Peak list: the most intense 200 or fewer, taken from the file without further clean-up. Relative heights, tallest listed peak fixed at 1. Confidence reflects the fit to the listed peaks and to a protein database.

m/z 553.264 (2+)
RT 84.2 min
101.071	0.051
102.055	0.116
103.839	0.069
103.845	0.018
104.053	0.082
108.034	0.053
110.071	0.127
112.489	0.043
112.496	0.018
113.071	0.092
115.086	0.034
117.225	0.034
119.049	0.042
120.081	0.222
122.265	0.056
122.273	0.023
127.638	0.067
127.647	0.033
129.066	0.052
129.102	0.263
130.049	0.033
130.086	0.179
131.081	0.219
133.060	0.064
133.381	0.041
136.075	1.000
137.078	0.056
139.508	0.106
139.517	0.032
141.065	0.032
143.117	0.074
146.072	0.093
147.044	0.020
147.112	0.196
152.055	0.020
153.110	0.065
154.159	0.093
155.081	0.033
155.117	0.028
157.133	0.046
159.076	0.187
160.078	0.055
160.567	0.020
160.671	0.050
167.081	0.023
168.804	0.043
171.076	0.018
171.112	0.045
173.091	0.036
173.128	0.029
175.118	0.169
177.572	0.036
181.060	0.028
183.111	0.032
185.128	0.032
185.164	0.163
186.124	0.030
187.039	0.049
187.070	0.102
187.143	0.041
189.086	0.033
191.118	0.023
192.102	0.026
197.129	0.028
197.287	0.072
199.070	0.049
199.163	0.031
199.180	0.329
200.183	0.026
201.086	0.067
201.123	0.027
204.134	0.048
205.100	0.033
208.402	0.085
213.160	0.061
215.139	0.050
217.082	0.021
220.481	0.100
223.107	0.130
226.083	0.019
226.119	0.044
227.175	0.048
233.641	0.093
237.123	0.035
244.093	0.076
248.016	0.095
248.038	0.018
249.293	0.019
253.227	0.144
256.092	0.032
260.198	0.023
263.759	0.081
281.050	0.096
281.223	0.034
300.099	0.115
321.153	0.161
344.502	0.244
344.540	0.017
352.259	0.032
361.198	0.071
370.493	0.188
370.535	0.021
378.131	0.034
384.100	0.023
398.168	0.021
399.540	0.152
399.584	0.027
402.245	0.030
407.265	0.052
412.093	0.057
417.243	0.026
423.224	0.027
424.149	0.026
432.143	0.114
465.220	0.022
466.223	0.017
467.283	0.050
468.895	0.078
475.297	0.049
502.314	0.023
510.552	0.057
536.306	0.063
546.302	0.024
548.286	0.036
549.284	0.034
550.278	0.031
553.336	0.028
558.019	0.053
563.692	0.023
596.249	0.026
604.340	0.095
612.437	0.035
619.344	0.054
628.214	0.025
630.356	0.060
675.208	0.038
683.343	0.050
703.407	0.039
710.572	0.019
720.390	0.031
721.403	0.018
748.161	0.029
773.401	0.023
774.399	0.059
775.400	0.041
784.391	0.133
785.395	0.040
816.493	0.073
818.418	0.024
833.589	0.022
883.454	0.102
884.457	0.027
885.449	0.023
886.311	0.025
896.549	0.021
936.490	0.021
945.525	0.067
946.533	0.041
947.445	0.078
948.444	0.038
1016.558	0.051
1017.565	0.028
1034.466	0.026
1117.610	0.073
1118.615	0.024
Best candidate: ASYTM[+15.9949]EFLK (0.99)
Mods: oxidation on M5
Theoretical neutral mass: 1104.5161 Da
Explained intensity: 31%
Bond coverage: 7 of 8
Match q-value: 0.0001
Fragment matches: imm E at 102.055, imm M at 104.053, imm F at 120.081, y1-H2O at 129.102, y1-NH3 at 130.086, a2 at 131.081, imm Y at 136.075, imm Y iso1 at 137.078, b2-H2O at 141.065, y1 at 147.112, b2 at 159.076, b2 iso1 at 160.078, y2 at 260.198, internal-TM[+15.9949]E at 378.131, y3 at 407.265, y7-H2O 2+ at 465.220, y4 at 536.306, y5-CH4SO at 619.344, y5 at 683.343, y6-CH4SO at 720.390, y6 at 784.391, y6 iso1 at 785.395, y7-CH4SO at 883.454, y7-CH4SO iso1 at 884.457, y7 at 947.445, y7 iso1 at 948.444

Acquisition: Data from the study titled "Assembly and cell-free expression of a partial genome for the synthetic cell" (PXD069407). A multicistronic plasmid carrying several genes relevant to a synthetic cell, forming a partial minimal genome, was expressed in the recombinant PURE cell-free system. Sample conditions: material: cell-free expression reaction (PURE system); time: 16 h at 37 °C; extract: tryptic digest. The digesting enzyme was trypsin. Which instrument? Q Exactive.